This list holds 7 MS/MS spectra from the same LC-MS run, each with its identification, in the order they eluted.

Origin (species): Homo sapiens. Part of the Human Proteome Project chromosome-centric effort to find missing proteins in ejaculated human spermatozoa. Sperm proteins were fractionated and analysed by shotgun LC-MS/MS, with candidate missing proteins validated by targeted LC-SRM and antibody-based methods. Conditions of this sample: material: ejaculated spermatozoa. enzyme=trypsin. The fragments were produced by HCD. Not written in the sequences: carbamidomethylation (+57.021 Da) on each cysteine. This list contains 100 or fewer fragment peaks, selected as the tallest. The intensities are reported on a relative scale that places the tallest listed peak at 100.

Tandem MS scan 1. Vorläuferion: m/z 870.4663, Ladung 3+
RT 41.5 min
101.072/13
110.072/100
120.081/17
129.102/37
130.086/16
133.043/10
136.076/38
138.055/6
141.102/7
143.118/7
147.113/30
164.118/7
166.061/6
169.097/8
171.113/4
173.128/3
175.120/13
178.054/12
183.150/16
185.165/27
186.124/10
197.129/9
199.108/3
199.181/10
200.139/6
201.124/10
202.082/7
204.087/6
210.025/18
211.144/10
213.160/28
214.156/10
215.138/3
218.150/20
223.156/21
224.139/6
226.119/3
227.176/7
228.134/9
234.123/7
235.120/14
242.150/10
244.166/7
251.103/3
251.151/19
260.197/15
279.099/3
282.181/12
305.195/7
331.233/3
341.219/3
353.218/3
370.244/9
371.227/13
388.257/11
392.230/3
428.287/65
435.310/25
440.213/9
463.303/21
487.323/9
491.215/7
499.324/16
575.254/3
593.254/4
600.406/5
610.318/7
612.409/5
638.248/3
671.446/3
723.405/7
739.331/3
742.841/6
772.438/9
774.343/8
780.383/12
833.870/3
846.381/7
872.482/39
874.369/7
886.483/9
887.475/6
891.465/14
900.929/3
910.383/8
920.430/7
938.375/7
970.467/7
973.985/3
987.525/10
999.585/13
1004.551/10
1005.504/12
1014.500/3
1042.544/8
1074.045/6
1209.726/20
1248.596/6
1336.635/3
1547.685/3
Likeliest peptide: VILHPTYEM[Oxidation]YHPIGGDVALVQLK
Assignment confidence: near certain
Could also be: nothing close
Molecular formula: C121H189N29O33S; Residues the ladder does not order: V1-I2, L3-H4, P5-H11, P12-I13, G14-V17
Peak labels:
- immonium Q, 101.072
- immonium H, 110.072
- y1-H2O, 129.102
- y1-NH3, 130.086
- immonium Y, 136.076
- y1, 147.113
- a2, 185.165
- b2, 213.160
- int IGG, 228.134
- y4 2+, 244.166
- y2, 260.197
- int LVQ, 341.219
- y3-H2O, 370.244
- y3-NH3, 371.227
- y3, 388.257
- a4, 435.310
- int PIGGD, 440.213
- b4, 463.303
- y4, 487.323
- int PTYE, 491.215
- y5, 600.406
- int PTYEM[Oxidation], 638.248
- y6, 671.446
- y10, 999.585
- b18 2+, 1005.504
- y19 2+, 1074.045
- y12, 1209.726

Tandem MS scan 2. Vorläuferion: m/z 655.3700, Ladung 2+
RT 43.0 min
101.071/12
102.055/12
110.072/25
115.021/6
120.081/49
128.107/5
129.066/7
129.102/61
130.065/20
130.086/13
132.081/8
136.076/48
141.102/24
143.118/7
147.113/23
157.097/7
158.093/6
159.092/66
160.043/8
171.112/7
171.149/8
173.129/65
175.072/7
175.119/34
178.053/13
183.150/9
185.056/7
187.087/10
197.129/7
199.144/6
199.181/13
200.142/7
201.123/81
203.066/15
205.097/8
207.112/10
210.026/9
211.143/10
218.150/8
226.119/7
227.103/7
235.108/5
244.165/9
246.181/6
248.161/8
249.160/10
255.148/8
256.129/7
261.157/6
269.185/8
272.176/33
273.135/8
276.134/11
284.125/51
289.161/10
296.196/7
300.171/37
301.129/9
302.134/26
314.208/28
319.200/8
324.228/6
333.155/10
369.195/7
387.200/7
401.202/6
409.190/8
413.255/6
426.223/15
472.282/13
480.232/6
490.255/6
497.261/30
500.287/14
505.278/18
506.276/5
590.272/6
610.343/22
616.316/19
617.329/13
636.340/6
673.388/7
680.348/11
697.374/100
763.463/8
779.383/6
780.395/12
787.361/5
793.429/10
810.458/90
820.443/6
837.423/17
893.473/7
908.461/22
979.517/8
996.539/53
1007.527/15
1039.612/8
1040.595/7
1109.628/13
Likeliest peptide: SLLWLSLAHNR
Assignment confidence: near certain
Could also be: nothing close
Molecular formula: C60H96N18O15; Residues the ladder does not order: S1-L2
Peak labels:
- immonium H, 110.072
- y1-NH3, 158.093
- immonium W, 159.092
- a2, 173.129
- y1, 175.119
- b2, 201.123
- int LW-CO, 272.176
- y2, 289.161
- b3-H2O, 296.196
- int LW, 300.171
- b3, 314.208
- int WLS-H2O, 369.195
- int WLS, 387.200
- int LLW, 413.255
- y3, 426.223
- y4-NH3, 480.232
- y8-NH3 2+, 490.255
- y4, 497.261
- b4, 500.287
- y5, 610.343
- y6-NH3, 680.348
- y6, 697.374
- y7-NH3, 793.429
- y7, 810.458
- y8-NH3, 979.517
- y8, 996.539
- y9, 1109.628

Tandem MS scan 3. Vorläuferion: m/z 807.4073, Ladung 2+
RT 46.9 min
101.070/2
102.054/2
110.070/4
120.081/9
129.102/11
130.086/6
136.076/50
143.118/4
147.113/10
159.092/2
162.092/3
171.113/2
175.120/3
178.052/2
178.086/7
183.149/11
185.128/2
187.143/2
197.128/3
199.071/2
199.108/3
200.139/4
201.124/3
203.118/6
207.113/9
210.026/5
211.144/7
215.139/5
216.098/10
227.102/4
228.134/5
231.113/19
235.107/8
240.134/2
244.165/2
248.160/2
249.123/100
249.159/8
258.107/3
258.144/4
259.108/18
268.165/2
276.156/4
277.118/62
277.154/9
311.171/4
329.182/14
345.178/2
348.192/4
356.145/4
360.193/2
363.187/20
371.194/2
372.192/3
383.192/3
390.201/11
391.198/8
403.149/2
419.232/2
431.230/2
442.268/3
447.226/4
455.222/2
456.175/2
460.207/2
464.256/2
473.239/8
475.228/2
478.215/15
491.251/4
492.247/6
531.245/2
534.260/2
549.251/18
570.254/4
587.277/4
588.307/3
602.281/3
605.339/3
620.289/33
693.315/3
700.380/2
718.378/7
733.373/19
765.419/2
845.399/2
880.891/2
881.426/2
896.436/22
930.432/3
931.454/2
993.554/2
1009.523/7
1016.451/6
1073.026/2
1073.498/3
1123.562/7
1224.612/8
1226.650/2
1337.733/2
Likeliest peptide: [Acetyl]-AYLTNLYIAADSEK
Assignment confidence: near certain
Could also be: nothing close
Molecular formula: C73H112N16O25; Residues the ladder does not order: A1-Y2
Peak labels:
- immonium E, 102.054
- y1-H2O, 129.102
- y1-NH3, 130.086
- immonium Y, 136.076
- y1, 147.113
- int IA, 185.128
- int LT-CO, 187.143
- int LT-H2O, 197.128
- int NL-CO, 200.139
- int LT, 215.139
- int TN, 216.098
- int NL, 228.134
- a2, 249.123
- int YL-CO, 249.159
- int AAD, 258.107
- y2-H2O, 258.144
- b2-H2O, 259.108
- y2, 276.156
- b2, 277.118
- int YL, 277.154
- int LTN-H2O, 311.171
- int LTN, 329.182
- y3-H2O, 345.178
- int YIA, 348.192
- y3, 363.187
- int IAAD, 371.194
- b3-H2O, 372.192
- b3, 390.201
- int NLY, 391.198
- int ADSE, 403.149
- int LTNL, 442.268
- y4-H2O, 460.207
- b4-H2O, 473.239
- y4, 478.215
- b4, 491.251
- int YLTN, 492.247
- y5-H2O, 531.245
- y5, 549.251
- b5-H2O, 587.277
- y6-H2O, 602.281
- y6, 620.289
- b6, 718.378
- y7, 733.373
- y8, 896.436
- y9, 1009.523
- y10, 1123.562
- y11, 1224.612

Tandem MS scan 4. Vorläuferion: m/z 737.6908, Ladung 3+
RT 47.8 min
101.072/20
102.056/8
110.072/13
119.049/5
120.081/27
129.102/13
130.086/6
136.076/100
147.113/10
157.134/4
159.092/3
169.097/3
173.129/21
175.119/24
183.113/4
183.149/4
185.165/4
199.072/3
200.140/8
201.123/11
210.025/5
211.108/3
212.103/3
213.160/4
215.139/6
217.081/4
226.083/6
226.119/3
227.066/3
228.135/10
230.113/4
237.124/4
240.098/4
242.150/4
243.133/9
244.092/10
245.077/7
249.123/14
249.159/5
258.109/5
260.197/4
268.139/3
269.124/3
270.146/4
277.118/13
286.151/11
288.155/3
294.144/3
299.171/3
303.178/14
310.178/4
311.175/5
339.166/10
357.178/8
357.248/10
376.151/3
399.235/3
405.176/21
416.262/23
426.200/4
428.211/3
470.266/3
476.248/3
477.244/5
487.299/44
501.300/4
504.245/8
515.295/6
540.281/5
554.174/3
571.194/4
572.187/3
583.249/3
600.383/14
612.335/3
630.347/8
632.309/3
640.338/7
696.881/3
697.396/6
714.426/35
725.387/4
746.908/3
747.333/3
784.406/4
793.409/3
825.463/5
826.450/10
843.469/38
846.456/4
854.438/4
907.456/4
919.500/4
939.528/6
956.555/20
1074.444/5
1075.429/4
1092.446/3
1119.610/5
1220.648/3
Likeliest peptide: FEQVQDEDTYLENLAIQR
Assignment confidence: near certain
Could also be: nothing close
Molecular formula: C96H147N25O35; Residues the ladder does not order: F1-E2, E7-T9
Peak labels:
- immonium Q, 101.072
- immonium E, 102.056
- immonium F, 120.081
- immonium Y, 136.076
- y1, 175.119
- int DT-H2O, 199.072
- int QV-CO, 200.140
- int LE-CO, 215.139
- int DT, 217.081
- int DE-H2O, 227.066
- int QV, 228.135
- int EQ-CO, 230.113
- int EQ-H2O, 240.098
- int IQ, 242.150
- int LE, 243.133
- int QD, 244.092
- int DE, 245.077
- a2, 249.123
- int EQ, 258.109
- b2, 277.118
- y2-NH3, 286.151
- int NLA, 299.171
- y2, 303.178
- int EQV-H2O, 339.166
- int EQV, 357.178
- y3-NH3, 399.235
- b3, 405.176
- y3, 416.262
- a4, 476.248
- y4, 487.299
- b4, 504.245
- y5, 600.383
- b5, 632.309
- y6-NH3, 697.396
- y6, 714.426
- b6, 747.333
- y7-H2O, 825.463
- y7-NH3, 826.450
- y7, 843.469
- y8-NH3, 939.528
- y8, 956.555
- b9-H2O, 1074.444
- b9-NH3, 1075.429
- b9, 1092.446
- y9, 1119.610

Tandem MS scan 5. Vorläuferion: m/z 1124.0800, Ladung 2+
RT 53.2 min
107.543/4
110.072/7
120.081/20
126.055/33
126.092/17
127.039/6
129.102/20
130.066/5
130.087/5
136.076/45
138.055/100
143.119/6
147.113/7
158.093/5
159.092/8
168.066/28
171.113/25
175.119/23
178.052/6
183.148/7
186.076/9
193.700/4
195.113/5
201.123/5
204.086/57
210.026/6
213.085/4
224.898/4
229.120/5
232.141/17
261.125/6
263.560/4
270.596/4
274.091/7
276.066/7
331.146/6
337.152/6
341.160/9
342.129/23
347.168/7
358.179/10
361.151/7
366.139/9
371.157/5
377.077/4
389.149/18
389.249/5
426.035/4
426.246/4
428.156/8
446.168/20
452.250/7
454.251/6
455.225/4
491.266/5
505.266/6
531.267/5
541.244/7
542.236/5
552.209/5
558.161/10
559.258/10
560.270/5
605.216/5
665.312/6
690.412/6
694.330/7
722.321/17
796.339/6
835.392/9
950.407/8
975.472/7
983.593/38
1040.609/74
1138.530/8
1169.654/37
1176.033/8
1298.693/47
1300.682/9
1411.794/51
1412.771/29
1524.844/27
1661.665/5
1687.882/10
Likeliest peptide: [Carbamyl]-KCDLYLLEEGPPVTTVLTR
Assignment confidence: very likely
Could also be: nothing close
Molecular formula: C99H163N25O32S; Residues the ladder does not order: K1-Y5, P11-V13, T14-V16, L17-T18
Peak labels:
- immonium Y, 136.076
- y1-NH3, 158.093
- y1, 175.119
- int CDL, 389.149
- y3, 389.249
- int DLYL, 505.266
- b4-H2O, 542.236
- int CDLY, 552.209
- y6, 690.412
- y9, 983.593
- y10, 1040.609
- y11, 1169.654
- y12, 1298.693
- y13, 1411.794
- y14, 1524.844

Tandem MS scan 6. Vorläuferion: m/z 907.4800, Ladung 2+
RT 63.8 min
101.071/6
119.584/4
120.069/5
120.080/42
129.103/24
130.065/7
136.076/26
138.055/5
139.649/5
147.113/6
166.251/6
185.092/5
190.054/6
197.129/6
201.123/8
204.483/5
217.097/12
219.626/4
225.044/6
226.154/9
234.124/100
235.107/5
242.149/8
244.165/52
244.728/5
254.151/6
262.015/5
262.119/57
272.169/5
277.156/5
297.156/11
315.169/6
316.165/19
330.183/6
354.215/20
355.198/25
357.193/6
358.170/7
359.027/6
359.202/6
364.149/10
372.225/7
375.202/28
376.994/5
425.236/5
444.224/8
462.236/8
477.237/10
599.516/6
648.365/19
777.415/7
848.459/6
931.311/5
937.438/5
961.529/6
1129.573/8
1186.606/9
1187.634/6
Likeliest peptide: NFLSLNYLAEYLQPK selected as M+1
Assignment confidence: very likely
Could also be: nothing close
Molecular formula: C86H129N19O24; Residues the ladder does not order: N1-F2, L5-Y7, Y11-L12
Peak labels:
- immonium Q, 101.071
- immonium F, 120.080
- y1-H2O, 129.103
- immonium Y, 136.076
- y1, 147.113
- int LS, 201.123
- y2-H2O, 226.154
- a2, 234.124
- int LQ, 242.149
- y2, 244.165
- b2, 262.119
- int YL, 277.156
- int SLN-H2O, 297.156
- int SLN, 315.169
- y3-H2O, 354.215
- y3-NH3, 355.198
- b3-H2O, 357.193
- int AEY, 364.149
- y3, 372.225
- b3, 375.202
- b4-H2O, 444.224
- b4, 462.236
- int YLAE, 477.237
- y5, 648.365
- y6, 777.415
- y7, 848.459
- y8, 961.529

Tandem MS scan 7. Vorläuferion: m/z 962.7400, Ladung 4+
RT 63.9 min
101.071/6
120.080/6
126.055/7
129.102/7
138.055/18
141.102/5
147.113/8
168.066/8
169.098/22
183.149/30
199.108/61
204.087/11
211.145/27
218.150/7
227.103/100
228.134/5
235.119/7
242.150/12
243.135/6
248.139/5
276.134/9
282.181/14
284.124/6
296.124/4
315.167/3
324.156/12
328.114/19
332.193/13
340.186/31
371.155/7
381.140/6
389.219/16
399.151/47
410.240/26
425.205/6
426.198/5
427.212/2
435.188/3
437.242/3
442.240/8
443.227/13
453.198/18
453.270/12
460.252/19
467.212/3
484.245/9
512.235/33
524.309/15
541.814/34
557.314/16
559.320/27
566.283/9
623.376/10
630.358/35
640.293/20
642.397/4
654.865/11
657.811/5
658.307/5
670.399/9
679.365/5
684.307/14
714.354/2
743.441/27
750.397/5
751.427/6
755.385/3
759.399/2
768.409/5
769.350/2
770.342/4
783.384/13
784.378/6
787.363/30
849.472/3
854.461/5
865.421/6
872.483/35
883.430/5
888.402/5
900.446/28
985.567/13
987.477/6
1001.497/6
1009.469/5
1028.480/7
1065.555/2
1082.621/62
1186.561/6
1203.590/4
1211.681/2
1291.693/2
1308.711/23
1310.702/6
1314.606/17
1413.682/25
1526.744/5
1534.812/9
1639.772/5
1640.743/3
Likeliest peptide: DDPALQFLPSELGFPHYSAQVPEPEPLELAVQNAK selected as M+1
Assignment confidence: very likely
Could also be: nothing close
Molecular formula: C176H264N42O55; Residues the ladder does not order: D1-P3, P9-V21, P22-E23, P24-E25
Peak labels:
- immonium Q, 101.071
- immonium F, 120.080
- y1-H2O, 129.102
- int PA-CO, 141.102
- y1, 147.113
- int PA, 169.098
- int LP-CO, 183.149
- int PE-CO, 199.108
- int LP, 211.145
- y2, 218.150
- int PE, 227.103
- int QV, 228.134
- int PH, 235.119
- int LQ, 242.150
- int EL, 243.135
- int QF-CO, 248.139
- int QF, 276.134
- int PAL, 282.181
- int DPA, 284.124
- y3-NH3, 315.167
- int PEP, 324.156
- b3, 328.114
- y3, 332.193
- int EPL, 340.186
- a4, 371.155
- b4-H2O, 381.140
- int LQF, 389.219
- b4, 399.151
- int PALQ, 410.240
- int PEPL, 437.242
- y4-H2O, 442.240
- y4-NH3, 443.227
- int PEPE, 453.198
- int PLEL, 453.270
- y4, 460.252
- b5, 512.235
- int PLELA, 524.309
- y10 2+, 541.814
- y5, 559.320
- int PEPLE, 566.283
- int PLELAV, 623.376
- y6, 630.358
- b6, 640.293
- y12 2+, 654.865
- int PEPLEL, 679.365
- int PHYSAQ, 684.307
- y7, 743.441
- y14-NH3 2+, 759.399
- b7-H2O, 769.350
- b7-NH3, 770.342
- b7, 787.363
- y8, 872.483
- b8, 900.446
- y9, 985.567
- y10, 1082.621
- y12-NH3, 1291.693
- y12, 1308.711
- y14, 1534.812